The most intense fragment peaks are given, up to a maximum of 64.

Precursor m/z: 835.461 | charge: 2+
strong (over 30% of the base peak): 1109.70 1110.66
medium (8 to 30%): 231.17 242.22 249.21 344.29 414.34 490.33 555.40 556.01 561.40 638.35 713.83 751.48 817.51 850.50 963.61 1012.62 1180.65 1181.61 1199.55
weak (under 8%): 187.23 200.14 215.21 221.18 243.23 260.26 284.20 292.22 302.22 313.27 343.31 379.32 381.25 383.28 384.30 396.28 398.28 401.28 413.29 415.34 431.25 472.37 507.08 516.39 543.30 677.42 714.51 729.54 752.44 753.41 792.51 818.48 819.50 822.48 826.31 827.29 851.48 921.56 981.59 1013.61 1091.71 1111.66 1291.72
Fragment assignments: 221.18 = a2, 231.17 = b2-H2O, 242.22 = y2-H2O, 249.21 = b2, 260.26 = y2, 344.29 = b3-H2O, 490.33 = b4, 543.30 = b5-H2O, 555.40 = y10++, 561.40 = b5, 729.54 = y6, 1012.62 = y9, 1013.61 = y9 isotope, 1091.71 = y10-H2O, 1109.70 = y10, 1110.66 = y10 isotope, 1180.65 = y11 or b11-H2O, 1291.72 = y12-NH3
Match: FTLQAPPADQELVLK
Certainty: 0.99
Other candidates: none in contention
Mods: none | Matched intensity: 49% | Bond coverage: 6 of 14 | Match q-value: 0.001 | Precursor neutral mass: 1668.907 Da | Order taken from the database: F1-T2, L3-Q4, P7-D9, Q10-V13, L14-K15

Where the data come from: Experimental condition: organism: enrichment culture (Acetobacterium wieringae and Comamonas sp.); material: cells; medium: H2/bicarbonate minimal medium; treatment: no isoprene; time: 10 days. The proteins had been digested by trypsin. Recorded with HCD fragmentation (instrument: Orbitrap Fusion Lumos). MS2 resolution: low (0.5 m/z tolerance).